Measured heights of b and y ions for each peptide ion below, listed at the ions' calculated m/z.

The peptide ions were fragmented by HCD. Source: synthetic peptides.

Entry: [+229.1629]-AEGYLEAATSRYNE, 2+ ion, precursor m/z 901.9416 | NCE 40
148.060=4 (y1)
262.103=9 (y2)
301.207=76 (b1)
425.167=4 (y3)
430.250=68 (b2)
487.271=64 (b3)
581.268=10 (y4)
650.335=100 (b4)
668.300=16 (y5)
689.862=8 (b11++)
763.419=59 (b5)
769.348=8 (y6)
828.415=4 (b13++)
840.385=12 (y7)
892.461=71 (b6)
911.422=33 (y8)
963.498=35 (b7)
1034.536=18 (b8)
1040.464=11 (y9)
1135.583=6 (b9)
1153.548=9 (y10)
1222.615=3 (b10)
1373.633=12 (y12)
1502.676=6 (y13)

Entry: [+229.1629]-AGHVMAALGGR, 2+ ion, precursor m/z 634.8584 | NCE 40
175.119=37 (y1)
232.140=5 (y2)
289.162=15 (y3)
301.207=38 (b1)
358.229=33 (b2)
363.202=53 (b5++)
398.720=100 (b6++)
402.246=12 (y4)
434.239=41 (b7++)
456.248=8 (y9++)
473.283=12 (y5)
484.758=2 (y10++)
490.781=2 (b8++)
495.288=83 (b3)
519.292=3 (b9++)
544.320=18 (y6)
594.356=38 (b4)
675.361=41 (y7)
725.397=21 (b5)
774.429=31 (y8)
796.434=24 (b6)
867.471=18 (b7)
911.488=11 (y9)
968.509=30 (y10)
980.555=4 (b8)
1037.576=3 (b9)

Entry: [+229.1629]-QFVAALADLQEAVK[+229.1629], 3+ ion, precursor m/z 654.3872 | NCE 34
120.081=2 (F immonium)
358.229=2 (b1)
376.276=75 (y1)
475.344=64 (y2)
505.297=12 (b2)
546.381=66 (y3)
604.366=22 (b3)
675.424=91 (y4)
746.440=100 (b5)
803.482=24 (y5)
859.524=28 (b6)
916.567=4 (y6)
930.561=17 (b7)
1031.593=3 (y7)
1045.588=67 (b8)
1158.672=10 (b9)

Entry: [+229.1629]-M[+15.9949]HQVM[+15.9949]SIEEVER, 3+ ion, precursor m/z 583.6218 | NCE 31
175.119=16 (y1)
257.636=4 (b2++)
304.162=2 (y2)
321.665=100 (b3++)
371.199=56 (b4++)
377.206=5 (b1)
403.230=10 (y3)
444.717=42 (b5++)
488.233=20 (b6++)
504.737=6 (y8++)
514.265=47 (b2)
532.273=20 (y4)
544.775=2 (b7++)
554.271=5 (y9++)
609.296=18 (b8++)
642.323=18 (b3)
661.315=67 (y5)
673.818=6 (b9++)
686.830=1 (y11++)
741.392=10 (b4)
774.399=27 (y6)
861.431=80 (y7)
1008.467=47 (y8)
1107.535=13 (y9)

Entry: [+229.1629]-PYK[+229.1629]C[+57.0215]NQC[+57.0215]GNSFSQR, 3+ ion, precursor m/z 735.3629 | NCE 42
175.119=100 (y1)
303.178=13 (y2)
390.210=14 (y3)
424.276=26 (b3++)
490.286=31 (b2)
504.291=15 (b4++)
537.278=12 (y4)
561.312=39 (b5++)
624.310=14 (y5)
625.342=22 (b6++)
705.357=16 (b7++)
790.889=36 (b9++)
795.374=31 (y7)
834.405=12 (b10++)
955.405=27 (y8)
1015.485=15 (b13++)

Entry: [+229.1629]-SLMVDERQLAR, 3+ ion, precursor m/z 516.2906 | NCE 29
175.119=7 (y1)
322.204=5 (y5++)
386.725=100 (y6++)
430.286=3 (b2)
487.299=2 (y4)
530.787=1 (b7++)
561.327=4 (b3)
594.816=3 (b8++)
651.358=2 (b9++)
660.395=2 (b4)
686.876=5 (b10++)
775.422=25 (b5)

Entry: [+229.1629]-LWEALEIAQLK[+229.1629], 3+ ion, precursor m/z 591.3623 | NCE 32
343.254=5 (b1)
376.276=81 (y1)
489.360=63 (y2)
617.418=47 (y3)
658.376=11 (b3)
688.456=35 (y4)
729.413=47 (b4)
801.540=9 (y5)
842.497=27 (b5)
971.540=100 (b6)
1084.624=11 (b7)
1155.661=9 (b8)
1283.720=4 (b9)

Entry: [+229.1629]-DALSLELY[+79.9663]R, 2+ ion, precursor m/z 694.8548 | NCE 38
175.119=100 (y1)
345.197=100 (b1)
416.234=57 (b2)
418.149=16 (y2)
529.318=49 (b3)
531.233=45 (y3)
616.350=57 (b4)
660.275=6 (y4)
729.434=35 (b5)
773.359=10 (y5)
858.477=78 (b6)
860.391=25 (y6)
971.561=20 (b7)
973.475=12 (y7)
1044.513=41 (y8)
1214.591=15 (b8)

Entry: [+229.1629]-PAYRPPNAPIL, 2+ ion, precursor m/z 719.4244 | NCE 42
132.102=4 (y1)
245.186=14 (y2)
327.223=4 (b1)
342.239=33 (y3)
398.260=54 (b2)
407.742=6 (b5++)
413.276=6 (y4)
456.269=3 (b6++)
513.290=35 (b7++)
548.809=21 (b8++)
561.323=49 (b3)
597.335=31 (b9++)
624.372=10 (y6)
653.877=8 (b10++)
717.424=12 (b4)
721.424=100 (y7)
877.525=10 (y8)
1025.573=8 (b7)
1040.589=11 (y9)
1096.610=17 (b8)
1111.626=15 (y10)

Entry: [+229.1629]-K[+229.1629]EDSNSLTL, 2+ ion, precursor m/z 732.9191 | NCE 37
132.102=3 (y1)
233.150=15 (y2)
459.768=6 (b4++)
516.790=36 (b5++)
560.306=100 (b6++)
587.428=3 (b1)
616.848=41 (b7++)
667.372=22 (b8++)
716.471=1 (b2)
831.498=4 (b3)
918.530=1 (b4)
1032.573=5 (b5)
1119.605=6 (b6)
1232.689=2 (b7)

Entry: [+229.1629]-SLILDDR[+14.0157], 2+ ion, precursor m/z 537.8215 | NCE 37
189.135=62 (y1)
304.162=100 (y2)
317.202=15 (b1)
419.188=3 (y3)
430.286=18 (b2)
532.273=2 (y4)
543.370=19 (b3)
645.357=2 (y5)
656.454=6 (b4)
758.441=2 (y6)
771.481=21 (b5)
886.508=6 (b6)

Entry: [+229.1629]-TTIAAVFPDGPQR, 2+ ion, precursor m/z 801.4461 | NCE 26
175.119=3 (y1)
331.218=8 (b1)
432.266=5 (b2)
457.252=100 (y4)
545.350=10 (b3)
616.387=7 (b4)
669.331=6 (y6)
687.424=10 (b5)
786.492=21 (b6)
816.400=7 (y7)
915.468=4 (y8)
933.561=14 (b7)
986.505=4 (y9)
1057.542=6 (y10)
1145.640=30 (b9)
1170.627=2 (y11)
1271.674=3 (y12)

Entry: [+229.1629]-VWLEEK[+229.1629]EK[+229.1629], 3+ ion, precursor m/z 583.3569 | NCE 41
329.239=100 (b1)
376.276=50 (y1)
431.792=27 (y3++)
496.313=26 (y4++)
505.318=32 (y2)
515.318=50 (b2)
560.834=23 (y5++)
617.376=37 (y6++)
622.376=8 (b6++)
628.402=30 (b3)
686.897=9 (b7++)
710.416=93 (y7++)
757.445=32 (b4)
862.576=7 (y3)
886.487=23 (b5)
991.619=8 (y4)
1120.661=19 (y5)

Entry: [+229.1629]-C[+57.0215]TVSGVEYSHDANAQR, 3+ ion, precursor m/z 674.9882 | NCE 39
175.119=66 (y1)
303.178=14 (y2)
390.201=14 (b1)
406.194=62 (y7++)
449.710=20 (y8++)
488.258=20 (y4)
491.249=21 (b2)
531.242=9 (y9++)
559.295=73 (y5)
590.317=30 (b3)
674.322=93 (y6)
677.349=29 (b4)
732.835=13 (b11++)
734.370=100 (b5)
811.381=53 (y7)
833.439=57 (b6)
898.413=48 (y8)
962.481=62 (b7)
1061.476=21 (y9)
1125.545=13 (b8)
1190.518=9 (y10)
1212.577=8 (b9)